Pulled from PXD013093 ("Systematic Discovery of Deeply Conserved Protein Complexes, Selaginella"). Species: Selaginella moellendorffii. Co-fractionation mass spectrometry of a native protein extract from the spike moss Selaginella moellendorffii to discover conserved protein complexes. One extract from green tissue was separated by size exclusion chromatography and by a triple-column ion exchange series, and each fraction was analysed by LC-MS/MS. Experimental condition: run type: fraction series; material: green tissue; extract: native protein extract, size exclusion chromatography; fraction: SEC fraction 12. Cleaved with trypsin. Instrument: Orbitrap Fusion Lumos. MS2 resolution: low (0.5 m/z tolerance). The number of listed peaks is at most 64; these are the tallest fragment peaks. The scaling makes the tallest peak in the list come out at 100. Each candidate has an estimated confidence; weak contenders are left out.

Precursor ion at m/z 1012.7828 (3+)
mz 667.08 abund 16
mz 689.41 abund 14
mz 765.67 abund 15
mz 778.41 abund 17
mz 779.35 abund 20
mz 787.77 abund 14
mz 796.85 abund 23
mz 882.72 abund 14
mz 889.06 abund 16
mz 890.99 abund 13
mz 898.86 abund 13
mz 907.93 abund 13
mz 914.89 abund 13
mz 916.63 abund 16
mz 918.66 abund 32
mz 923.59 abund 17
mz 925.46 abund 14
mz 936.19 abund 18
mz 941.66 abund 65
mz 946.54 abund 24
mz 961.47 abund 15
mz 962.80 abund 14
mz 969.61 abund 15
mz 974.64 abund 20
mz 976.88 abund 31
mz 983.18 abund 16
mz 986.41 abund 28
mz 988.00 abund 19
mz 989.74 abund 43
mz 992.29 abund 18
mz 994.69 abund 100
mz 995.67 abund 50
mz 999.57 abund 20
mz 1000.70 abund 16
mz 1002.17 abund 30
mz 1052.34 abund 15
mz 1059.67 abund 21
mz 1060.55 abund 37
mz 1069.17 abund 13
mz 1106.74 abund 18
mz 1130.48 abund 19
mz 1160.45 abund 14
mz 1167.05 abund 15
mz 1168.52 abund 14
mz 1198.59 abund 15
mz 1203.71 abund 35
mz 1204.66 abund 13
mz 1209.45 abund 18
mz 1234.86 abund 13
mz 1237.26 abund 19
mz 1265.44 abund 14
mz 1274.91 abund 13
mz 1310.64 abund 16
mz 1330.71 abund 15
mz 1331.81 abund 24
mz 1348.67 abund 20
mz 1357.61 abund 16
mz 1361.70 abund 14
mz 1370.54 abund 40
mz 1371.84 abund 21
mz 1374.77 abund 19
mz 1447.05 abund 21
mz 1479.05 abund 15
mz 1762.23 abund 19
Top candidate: SW[Dioxidation]IAEDALVEDALLM[Oxidation]GADFYETDEER
Assignment confidence: 35%
Precursor neutral mass: 3035.327 Da
Annotation: y6 = 778.41, y7 = 941.66, y9 = 1203.71, y11 = 1331.81, b8 = 918.66, b20^2+ = 1130.48, y7-H2O = 923.59, a9 = 989.74, y9 13C = 1204.66